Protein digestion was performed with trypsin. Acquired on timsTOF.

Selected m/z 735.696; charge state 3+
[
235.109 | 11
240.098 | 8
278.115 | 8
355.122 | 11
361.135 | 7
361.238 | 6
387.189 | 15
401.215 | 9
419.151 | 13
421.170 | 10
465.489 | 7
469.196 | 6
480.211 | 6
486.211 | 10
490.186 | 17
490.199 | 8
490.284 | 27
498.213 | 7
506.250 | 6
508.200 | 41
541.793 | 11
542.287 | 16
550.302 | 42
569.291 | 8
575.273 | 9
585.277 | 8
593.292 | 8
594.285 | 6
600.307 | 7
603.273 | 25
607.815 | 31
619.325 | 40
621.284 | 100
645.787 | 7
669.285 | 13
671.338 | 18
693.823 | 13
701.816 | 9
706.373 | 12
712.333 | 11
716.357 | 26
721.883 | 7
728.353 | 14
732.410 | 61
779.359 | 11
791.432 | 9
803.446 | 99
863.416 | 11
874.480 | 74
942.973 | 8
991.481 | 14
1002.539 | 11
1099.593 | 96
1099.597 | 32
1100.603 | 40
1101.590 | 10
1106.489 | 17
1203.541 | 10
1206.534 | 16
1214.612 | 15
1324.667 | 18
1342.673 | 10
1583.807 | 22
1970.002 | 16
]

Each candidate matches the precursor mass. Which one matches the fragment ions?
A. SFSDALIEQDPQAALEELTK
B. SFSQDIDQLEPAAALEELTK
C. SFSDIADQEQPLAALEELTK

SFSDALIEQDPQAALEELTK, labeled A. b and y ions matched in the spectrum: 19 for A, 7 for B and 8 for C.

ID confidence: near certain, 99%
Fragment annotation:
* 235.11 = b2
* 361.24 = y3
* 419.15 = b4-H2O
* 421.17 = int. FSDA
* 490.20 = b5-H2O
* 490.28 = y4
* 508.20 = b5
* 541.79 = y10-NH3²⁺
* 550.30 = y10²⁺
* 593.29 = a6
* 603.27 = b6-H2O
* 607.82 = y11²⁺
* 619.33 = y5
* 621.28 = b6
* 716.36 = b7-H2O
* 732.41 = y6
* 803.45 = y7
* 863.42 = b8
* 874.48 = y8
* 991.48 = b9
* 1002.54 = y9
* 1099.60 = y10
* 1100.60 = y10 13C
* 1106.49 = b10
* 1203.54 = b11
* 1214.61 = y11
* 1324.67 = y12-H2O
* 1342.67 = y12